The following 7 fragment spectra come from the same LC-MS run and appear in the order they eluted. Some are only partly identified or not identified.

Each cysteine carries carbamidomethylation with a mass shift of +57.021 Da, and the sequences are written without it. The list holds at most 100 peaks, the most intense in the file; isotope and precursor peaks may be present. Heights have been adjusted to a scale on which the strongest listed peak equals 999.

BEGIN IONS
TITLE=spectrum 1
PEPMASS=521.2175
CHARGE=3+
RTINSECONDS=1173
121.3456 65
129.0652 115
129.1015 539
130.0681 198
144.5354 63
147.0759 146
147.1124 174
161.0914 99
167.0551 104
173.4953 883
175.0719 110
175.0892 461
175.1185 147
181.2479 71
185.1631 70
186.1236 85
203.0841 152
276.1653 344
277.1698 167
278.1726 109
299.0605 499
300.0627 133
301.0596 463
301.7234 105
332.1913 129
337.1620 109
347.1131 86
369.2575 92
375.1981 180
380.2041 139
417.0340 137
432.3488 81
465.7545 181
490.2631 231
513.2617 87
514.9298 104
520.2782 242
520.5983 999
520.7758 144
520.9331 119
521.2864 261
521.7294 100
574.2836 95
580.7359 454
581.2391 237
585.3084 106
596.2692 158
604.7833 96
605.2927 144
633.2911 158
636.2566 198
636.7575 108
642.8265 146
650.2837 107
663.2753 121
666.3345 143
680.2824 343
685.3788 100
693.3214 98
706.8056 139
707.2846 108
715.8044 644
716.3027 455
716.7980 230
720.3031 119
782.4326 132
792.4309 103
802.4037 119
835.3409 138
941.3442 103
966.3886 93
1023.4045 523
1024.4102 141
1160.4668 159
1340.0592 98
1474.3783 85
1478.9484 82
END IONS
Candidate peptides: not identified

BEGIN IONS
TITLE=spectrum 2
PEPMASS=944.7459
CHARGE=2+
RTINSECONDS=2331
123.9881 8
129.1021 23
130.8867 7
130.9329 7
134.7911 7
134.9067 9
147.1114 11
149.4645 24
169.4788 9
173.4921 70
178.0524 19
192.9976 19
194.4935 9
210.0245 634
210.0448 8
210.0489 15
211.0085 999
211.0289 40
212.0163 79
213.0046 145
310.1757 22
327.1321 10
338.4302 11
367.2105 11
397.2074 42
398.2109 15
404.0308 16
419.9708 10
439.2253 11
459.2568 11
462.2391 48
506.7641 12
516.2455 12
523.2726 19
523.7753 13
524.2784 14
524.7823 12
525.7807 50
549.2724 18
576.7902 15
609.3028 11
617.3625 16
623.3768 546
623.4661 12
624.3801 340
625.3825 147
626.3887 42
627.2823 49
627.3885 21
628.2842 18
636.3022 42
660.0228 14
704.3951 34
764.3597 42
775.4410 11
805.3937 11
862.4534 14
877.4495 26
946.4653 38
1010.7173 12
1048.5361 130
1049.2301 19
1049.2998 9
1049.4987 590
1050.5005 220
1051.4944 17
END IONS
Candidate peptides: no confident match

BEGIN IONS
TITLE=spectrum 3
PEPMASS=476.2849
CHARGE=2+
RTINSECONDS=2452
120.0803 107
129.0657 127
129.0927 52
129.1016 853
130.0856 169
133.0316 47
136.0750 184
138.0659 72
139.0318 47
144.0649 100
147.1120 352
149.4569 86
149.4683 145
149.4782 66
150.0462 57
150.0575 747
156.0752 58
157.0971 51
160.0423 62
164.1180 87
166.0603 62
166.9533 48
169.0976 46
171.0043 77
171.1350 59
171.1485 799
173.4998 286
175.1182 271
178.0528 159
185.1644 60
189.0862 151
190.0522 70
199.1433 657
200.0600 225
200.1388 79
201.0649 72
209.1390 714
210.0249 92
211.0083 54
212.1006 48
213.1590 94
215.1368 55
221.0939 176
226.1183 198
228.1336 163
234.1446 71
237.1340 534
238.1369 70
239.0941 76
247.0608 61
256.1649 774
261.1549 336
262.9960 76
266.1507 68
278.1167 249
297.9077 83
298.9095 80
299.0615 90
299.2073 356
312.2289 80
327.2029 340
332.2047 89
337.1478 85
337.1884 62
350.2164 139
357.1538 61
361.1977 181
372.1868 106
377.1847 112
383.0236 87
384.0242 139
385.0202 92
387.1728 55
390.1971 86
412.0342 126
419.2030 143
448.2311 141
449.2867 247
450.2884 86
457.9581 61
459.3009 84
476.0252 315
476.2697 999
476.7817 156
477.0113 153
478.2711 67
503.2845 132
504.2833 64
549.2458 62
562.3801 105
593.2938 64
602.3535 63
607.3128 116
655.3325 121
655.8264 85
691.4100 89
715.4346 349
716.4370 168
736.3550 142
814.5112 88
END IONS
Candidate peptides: unknown

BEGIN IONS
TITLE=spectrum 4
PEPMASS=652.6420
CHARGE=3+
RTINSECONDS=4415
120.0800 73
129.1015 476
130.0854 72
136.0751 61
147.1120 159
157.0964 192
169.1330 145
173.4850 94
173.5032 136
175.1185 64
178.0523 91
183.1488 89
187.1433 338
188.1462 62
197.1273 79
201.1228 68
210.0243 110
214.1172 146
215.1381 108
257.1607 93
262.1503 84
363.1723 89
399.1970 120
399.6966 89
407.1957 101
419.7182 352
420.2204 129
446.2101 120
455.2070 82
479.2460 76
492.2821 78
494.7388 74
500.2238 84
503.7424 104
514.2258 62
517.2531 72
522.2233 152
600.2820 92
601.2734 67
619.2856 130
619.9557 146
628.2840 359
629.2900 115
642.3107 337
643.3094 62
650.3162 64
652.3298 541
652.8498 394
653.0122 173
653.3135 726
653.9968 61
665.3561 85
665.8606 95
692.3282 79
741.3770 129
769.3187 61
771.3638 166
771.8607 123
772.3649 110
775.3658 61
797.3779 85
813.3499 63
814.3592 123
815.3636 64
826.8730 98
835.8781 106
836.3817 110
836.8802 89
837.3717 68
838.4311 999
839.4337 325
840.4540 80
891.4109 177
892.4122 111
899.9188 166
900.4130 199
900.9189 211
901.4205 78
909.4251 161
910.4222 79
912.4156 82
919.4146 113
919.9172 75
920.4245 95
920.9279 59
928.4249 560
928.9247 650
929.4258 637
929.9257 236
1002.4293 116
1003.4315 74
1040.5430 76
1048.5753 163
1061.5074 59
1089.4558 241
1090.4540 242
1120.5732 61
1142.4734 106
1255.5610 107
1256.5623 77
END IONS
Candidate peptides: none found
A peptide near this m/z would explain some peaks: VGGAEGTKLDDDFKDMEK (3+), giving 147.1120 = y1, 157.0964 = b2, 214.1172 = b3, 407.1957 = y3, 522.2233 = y4, 650.3162 = y5, 912.4156 = y7, 1142.4734 = y9

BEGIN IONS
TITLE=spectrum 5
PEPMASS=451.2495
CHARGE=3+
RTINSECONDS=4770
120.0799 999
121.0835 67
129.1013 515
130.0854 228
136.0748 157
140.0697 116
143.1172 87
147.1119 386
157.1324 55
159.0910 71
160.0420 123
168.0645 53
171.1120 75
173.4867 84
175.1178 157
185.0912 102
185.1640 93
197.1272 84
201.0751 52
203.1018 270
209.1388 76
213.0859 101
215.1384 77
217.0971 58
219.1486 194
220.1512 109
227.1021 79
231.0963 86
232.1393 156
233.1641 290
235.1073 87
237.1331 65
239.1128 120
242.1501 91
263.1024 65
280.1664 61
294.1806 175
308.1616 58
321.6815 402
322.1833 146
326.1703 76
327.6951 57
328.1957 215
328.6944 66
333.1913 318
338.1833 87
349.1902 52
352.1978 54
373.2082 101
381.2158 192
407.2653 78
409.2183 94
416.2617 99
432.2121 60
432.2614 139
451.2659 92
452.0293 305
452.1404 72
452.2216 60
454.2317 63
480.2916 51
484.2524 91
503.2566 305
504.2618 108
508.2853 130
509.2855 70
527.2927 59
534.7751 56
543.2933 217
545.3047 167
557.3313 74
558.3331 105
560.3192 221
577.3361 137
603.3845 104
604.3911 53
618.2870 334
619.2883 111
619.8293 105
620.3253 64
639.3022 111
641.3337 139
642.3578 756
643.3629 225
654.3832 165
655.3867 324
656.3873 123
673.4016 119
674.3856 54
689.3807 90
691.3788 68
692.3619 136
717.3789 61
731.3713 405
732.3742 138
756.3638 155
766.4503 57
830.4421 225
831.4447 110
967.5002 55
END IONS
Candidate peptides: no peptide assigned

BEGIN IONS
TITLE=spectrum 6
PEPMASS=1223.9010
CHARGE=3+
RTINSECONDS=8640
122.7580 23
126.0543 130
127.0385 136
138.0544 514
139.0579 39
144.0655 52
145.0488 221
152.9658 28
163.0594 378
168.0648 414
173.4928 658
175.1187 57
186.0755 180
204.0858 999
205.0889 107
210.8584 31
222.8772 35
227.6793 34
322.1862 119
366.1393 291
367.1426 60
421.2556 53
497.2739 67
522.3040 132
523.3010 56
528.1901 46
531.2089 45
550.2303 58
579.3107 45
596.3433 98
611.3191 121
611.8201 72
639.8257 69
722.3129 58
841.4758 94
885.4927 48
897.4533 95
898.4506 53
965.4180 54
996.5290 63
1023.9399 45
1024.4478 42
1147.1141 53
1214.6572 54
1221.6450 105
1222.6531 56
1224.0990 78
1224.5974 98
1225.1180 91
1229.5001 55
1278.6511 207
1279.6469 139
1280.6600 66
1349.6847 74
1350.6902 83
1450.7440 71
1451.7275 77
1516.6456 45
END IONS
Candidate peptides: unassigned

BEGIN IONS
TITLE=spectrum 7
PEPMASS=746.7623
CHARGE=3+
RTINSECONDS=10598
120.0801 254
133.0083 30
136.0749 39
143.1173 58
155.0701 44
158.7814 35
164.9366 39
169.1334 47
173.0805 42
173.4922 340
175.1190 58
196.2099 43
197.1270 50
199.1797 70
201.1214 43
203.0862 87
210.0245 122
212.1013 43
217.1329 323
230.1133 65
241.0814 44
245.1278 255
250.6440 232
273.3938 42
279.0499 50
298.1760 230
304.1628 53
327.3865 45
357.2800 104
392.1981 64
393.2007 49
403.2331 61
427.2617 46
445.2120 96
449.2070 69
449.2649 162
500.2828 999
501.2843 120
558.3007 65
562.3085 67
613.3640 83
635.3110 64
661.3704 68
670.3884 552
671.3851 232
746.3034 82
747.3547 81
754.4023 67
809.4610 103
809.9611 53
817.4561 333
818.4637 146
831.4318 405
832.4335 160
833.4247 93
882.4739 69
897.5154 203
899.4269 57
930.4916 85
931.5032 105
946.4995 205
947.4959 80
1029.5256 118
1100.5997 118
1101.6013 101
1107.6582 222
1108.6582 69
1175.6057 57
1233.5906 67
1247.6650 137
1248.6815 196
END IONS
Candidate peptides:
* EQILELLVLEQFLGILPDR	doubtful
Peak identities: 120.0801 = imm(F), 175.1190 = y1, 230.1133 = a2, 241.0814 = b2-NH3, 250.6440 = y4 2+, 500.2828 = y4, 501.2843 = y4 M+1, 613.3640 = y5, 670.3884 = y6

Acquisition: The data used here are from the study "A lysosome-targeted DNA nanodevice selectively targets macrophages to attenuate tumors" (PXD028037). Material from Mus musculus was analysed. The study asks why tumor-associated macrophages cross-present antigens poorly, linking this to hyperactive lysosomal cysteine protease activity, and tests a lysosome-targeted DNA nanodevice (E64-DNA) that inhibits these proteases in mouse tumor models. Proteomics compared whole-cell lysates of M1 and M2 bone marrow-derived macrophages and sorted M1-like and M2-like tumor-associated macrophages. Digestion enzyme: trypsin. Instrument: Orbitrap Fusion Lumos, HCD.